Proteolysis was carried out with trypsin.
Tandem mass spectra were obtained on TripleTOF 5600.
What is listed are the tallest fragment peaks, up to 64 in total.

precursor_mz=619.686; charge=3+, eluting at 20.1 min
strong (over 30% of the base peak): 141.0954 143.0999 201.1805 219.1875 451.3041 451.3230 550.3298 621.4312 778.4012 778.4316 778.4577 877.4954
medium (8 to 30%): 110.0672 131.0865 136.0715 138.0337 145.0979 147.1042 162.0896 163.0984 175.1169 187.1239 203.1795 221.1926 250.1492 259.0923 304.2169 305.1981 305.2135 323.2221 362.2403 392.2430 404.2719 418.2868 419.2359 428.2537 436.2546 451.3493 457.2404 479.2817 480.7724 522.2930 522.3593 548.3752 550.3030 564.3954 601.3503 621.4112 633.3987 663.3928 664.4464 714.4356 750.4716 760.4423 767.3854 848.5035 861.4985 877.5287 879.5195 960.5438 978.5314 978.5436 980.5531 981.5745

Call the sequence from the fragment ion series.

The neutral mass calculated from the precursor m/z 619.686 and charge 3+ is 1856.036 Da.

The y ladder begins at 19.018 (water plus a proton) and is read from the C-terminus:
y1 451.3230: +432.3052 = K(+304.21)
y2 564.3954: +113.0724 = L/I
y3 621.4312: +57.0358 = G
y4 750.4716: +129.0404 = E
y5 879.5195: +129.0479 = E
y6 980.5531: +101.0336 = T
Taking the last y ion from MH+ leaves 876.49 = an unassigned stretch

Stepping through the b ions from the N-terminus, beginning from a proton (1.007):
b1 392.2430: +391.2357 = S with the terminal +304.21
b2 479.2817: +87.0387 = S
b3 550.3030: +71.0213 = A
b4 663.3928: +113.0898 = L/I
b5 778.4316: +115.0388 = D
b6 877.4954: +99.0638 = V
b7 978.5436: +101.0482 = T

So the match is (itraq8)-SSALDVTEEGLK(itraq8), and its mass works out to 1856.035 Da. Telling L from I takes more than these masses.

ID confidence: 0.99
Peak labels: 305.2135 tag ion; 392.2430 b1; 451.3230 y1; 479.2817 b2; 550.3030 b3; 564.3954 y2; 621.4312 y3; 663.3928 b4; 750.4716 y4; 778.4316 b5; 861.4985 y5-18; 877.4954 b6; 879.5195 y5; 960.5438 b7-18; 978.5436 b7; 980.5531 y6